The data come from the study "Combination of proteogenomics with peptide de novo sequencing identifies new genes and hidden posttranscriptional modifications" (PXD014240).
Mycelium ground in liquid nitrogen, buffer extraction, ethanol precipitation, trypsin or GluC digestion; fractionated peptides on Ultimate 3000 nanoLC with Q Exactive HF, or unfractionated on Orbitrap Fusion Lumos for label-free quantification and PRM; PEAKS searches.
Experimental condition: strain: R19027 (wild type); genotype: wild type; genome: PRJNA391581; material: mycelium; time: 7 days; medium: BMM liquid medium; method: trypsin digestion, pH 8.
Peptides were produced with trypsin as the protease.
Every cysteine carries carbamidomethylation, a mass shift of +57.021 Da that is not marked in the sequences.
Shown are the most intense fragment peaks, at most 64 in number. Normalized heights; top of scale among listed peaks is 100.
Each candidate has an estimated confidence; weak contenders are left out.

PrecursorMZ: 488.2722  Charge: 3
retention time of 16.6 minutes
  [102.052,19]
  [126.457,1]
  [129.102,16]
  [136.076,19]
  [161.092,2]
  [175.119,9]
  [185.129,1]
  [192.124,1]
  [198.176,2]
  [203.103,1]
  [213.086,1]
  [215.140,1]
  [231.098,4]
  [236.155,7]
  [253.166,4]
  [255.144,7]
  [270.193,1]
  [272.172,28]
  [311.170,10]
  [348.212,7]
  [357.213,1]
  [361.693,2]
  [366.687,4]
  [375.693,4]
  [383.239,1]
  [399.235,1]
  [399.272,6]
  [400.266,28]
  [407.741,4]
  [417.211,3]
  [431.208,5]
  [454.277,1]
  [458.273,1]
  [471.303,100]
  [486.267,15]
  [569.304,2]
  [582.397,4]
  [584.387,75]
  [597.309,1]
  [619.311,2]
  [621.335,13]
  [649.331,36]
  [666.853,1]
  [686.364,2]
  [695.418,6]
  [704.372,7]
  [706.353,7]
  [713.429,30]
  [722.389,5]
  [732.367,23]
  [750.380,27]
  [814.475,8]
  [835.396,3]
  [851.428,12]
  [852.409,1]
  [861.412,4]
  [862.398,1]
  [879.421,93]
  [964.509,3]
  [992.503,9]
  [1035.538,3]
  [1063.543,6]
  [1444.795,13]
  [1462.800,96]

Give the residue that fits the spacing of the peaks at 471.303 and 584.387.
The two peaks differ by 113.084; this matches leucine or isoleucine (L/I), residue mass 113.084.

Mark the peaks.
y1 +R	175.119
y2 +P	272.172
y3 +K	400.266
y4 +A	471.303
y4 2+	236.155
y5 +L	584.387
y6 +E	713.429
y7 +T	814.475
y7 2+	407.741
y10 2+ +ESY	597.309
b2 +LR	270.193
b3 +E	399.235
b4 +S	486.267
b5 +Y	649.331
b6 +T	750.380
b6 2+	375.693
b7 +E	879.421
b8 +L	992.503
b9 +A	1063.543
y2-NH3	255.144
y3-NH3	383.239
y3-NH3 2+	192.124
y4-NH3	454.277
y6-H2O	695.418
y6-H2O 2+	348.212
y11-NH3 2+	666.853
b2-NH3	253.166
b6-H2O	732.367
b6-H2O 2+	366.687
b7-H2O	861.412
b7-NH3	862.398
b7-H2O 2+	431.208
a4	458.273
a5	621.335
a7	851.428
a8	964.509
precursor	1462.800
internal LA	185.129
internal TE-CO	203.103
internal TE-H2O	213.086
internal TE	231.098
imm. Y	136.076

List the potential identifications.
LRESYTELAKPR
Estimated confidence: confident

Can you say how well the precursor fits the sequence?
m/z (calc) = 488.2719; error = +0.5 ppm.